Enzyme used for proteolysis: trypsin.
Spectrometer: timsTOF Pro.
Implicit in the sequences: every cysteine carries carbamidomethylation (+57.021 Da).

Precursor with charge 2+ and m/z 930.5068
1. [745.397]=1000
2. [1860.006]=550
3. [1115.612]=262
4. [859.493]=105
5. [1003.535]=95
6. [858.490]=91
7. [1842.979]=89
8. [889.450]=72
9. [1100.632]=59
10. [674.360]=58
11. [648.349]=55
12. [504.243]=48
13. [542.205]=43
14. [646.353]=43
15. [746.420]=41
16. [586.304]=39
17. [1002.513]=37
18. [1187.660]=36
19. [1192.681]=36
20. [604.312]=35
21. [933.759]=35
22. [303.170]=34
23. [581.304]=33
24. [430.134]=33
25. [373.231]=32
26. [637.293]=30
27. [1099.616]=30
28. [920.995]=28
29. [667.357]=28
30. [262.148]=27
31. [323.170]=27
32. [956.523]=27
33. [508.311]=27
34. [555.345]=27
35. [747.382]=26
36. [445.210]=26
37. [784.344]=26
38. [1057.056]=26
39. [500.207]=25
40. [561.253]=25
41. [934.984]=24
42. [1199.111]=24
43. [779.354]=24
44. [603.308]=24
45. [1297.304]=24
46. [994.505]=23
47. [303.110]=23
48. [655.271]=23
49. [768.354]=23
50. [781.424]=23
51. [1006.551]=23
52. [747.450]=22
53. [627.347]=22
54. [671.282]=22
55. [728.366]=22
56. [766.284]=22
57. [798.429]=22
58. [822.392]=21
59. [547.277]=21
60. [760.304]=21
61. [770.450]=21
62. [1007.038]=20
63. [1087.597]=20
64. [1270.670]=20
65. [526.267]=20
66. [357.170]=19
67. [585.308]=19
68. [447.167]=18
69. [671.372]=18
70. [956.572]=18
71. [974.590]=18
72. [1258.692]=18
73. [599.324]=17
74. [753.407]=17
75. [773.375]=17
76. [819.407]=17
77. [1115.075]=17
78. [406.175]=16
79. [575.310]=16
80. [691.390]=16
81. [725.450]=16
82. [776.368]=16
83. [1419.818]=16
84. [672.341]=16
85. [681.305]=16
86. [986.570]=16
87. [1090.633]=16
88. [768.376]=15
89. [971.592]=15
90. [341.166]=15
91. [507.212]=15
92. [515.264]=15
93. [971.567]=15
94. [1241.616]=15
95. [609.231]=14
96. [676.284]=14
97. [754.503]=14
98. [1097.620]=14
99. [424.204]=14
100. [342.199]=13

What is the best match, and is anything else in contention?
IGFGEVASQLLPPFTRQ
Chance of being right: 0.99

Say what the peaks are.
745.397 is y6; 1860.006 is precursor; 1115.612 is b11; 858.490 is y7; 889.450 is b9; 674.360 is b7; 648.349 is y5; 504.243 is b5; 646.353 is a7; 1002.513 is b10; 1099.616 is y9; 603.308 is b6; 728.366 is y6-NH3; 585.308 is b6-H2O; 971.567 is y8; 1097.620 is b11-H2O